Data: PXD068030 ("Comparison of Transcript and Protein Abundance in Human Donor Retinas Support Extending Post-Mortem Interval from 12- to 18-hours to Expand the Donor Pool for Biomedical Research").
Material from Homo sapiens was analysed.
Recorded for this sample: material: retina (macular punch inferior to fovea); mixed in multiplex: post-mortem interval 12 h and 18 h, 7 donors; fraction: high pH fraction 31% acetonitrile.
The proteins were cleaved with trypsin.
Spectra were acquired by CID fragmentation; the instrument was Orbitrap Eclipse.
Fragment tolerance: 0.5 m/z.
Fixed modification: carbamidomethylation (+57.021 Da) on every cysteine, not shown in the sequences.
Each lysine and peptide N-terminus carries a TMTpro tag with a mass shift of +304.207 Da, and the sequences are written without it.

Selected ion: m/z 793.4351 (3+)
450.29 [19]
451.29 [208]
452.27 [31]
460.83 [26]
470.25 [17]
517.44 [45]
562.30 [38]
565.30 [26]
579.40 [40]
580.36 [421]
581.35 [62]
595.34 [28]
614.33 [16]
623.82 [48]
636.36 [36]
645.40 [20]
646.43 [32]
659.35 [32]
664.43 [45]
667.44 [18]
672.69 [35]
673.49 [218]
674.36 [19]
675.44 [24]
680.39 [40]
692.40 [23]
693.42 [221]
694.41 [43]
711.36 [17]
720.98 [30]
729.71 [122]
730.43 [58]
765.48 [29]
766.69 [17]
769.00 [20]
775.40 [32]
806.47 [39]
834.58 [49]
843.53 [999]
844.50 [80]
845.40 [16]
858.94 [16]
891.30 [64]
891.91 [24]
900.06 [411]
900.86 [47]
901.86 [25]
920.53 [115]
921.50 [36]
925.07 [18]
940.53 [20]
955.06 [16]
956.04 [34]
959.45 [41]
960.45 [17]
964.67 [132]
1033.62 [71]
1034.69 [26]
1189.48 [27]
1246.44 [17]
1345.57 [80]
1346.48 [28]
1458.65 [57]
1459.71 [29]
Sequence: LFACYN[Deamidated]DGVINLLEK, 95%
From protein: Clathrin coat assembly protein AP180 (SNAP91, O60641); Residues: 207-221; Stretches of unproven order: L1-F2, C4-Y5, N6-D7
Peak assignments: 451.29: y1 | 580.36: y2 | 693.42: y3 | 806.47: y4 | 920.53: y5 | 460.83: y5++ | 1033.62: y6 | 517.44: y6++ | 565.30: b2 | 636.36: b3 | 959.45: b5 | 1189.48: b7 | 1246.44: b8 | 623.82: b8++ | 1345.57: b9 | 673.49: b9++ | 1458.65: b10 | 729.71: b10++ | 843.53: b12++ | 900.06: b13++ | 964.67: b14++ | 562.30: y2-H2O | 675.44: y3-H2O | 664.43: b9-H2O++ | 452.27: y1 isotope | 581.35: y2 isotope | 694.41: y3 isotope | 921.50: y5 isotope | 960.45: b5 isotope | 1034.69: y6 isotope | 1346.48: b9 isotope | 1459.71: b10 isotope